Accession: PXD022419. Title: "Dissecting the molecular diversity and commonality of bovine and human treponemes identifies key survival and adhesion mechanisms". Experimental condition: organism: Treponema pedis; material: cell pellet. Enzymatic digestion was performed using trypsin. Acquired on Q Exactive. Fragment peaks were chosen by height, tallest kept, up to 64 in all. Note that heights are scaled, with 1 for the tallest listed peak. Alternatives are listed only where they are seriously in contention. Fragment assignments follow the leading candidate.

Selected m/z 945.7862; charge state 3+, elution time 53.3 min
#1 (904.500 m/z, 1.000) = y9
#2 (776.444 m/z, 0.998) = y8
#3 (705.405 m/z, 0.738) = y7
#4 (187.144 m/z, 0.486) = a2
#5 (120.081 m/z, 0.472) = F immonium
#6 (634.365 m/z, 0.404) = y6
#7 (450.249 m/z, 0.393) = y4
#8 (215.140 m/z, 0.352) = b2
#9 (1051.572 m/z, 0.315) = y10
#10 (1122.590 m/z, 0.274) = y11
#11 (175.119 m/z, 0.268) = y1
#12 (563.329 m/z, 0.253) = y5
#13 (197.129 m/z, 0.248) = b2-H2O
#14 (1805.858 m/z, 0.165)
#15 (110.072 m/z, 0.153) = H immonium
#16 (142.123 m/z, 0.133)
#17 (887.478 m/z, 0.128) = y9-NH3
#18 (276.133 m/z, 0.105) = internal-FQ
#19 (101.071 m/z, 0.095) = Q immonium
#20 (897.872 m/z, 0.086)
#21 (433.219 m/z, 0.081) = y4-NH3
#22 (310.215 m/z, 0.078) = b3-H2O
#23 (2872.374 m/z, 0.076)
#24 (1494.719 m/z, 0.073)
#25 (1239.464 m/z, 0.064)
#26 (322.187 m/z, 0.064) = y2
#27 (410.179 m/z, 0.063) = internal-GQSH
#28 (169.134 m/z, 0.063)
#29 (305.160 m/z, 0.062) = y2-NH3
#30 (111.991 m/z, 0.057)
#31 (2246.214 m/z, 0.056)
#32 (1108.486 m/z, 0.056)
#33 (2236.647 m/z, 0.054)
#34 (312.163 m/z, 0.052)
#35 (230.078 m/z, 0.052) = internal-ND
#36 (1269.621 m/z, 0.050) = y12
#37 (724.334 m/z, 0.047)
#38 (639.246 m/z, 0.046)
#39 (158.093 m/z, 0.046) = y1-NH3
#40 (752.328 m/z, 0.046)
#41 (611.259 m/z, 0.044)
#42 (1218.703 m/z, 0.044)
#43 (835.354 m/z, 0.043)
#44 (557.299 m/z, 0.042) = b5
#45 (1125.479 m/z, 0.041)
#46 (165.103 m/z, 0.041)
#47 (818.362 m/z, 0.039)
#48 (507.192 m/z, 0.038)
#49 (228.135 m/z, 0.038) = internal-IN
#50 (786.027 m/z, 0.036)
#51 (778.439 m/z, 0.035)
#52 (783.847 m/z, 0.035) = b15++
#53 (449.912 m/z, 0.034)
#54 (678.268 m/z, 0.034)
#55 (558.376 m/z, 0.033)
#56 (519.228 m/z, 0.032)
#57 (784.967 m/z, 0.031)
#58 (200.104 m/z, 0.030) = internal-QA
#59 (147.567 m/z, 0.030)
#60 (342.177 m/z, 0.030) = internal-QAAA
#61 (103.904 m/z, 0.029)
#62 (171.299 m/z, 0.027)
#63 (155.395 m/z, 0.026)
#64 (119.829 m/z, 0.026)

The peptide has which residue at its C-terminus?
Arginine, written R.

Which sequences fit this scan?
ITINDGQSHPVDSSDM[+15.9949]AFQAAAIGAFR
P(correct): 99%
Other contenders: none found

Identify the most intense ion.
At m/z 904.500: y9, corresponding to the last 9 residues (QAAAIGAFR), charge 1+.

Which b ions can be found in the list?
b2, b5 and b15.

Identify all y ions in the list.
y1, y2, y4, y5, y6, y7, y8, y9, y10, y11 and y12.